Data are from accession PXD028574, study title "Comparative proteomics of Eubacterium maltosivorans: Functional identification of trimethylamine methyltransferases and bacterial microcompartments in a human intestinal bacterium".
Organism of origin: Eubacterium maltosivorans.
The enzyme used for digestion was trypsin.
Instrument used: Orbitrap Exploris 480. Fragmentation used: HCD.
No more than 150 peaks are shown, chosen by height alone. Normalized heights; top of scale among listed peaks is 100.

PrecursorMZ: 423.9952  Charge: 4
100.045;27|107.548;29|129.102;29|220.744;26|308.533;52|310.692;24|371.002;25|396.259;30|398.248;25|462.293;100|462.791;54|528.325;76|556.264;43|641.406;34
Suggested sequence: TPIEDTLPGKLPQRK (probable, 90%)
Mods: none
Precursor mass error: -3.1 ppm
Share of listed intensity explained: 73%
Protein match: Phosphoribosylformylglycinamidine synthase (CPZ25_008265, A0A4P9C7C1)
Position in protein: 369-383
Stretches of unproven order: T1-D5, T6-L7, P8-K10, P12-K15
Peak labels: 129.10 = y1-H2O, 308.53 = y8+++, 396.26 = int. LPGK, 462.29 = y8++, 462.79 = y8++ isotope, 528.33 = y4, 556.26 = b5, 641.41 = y5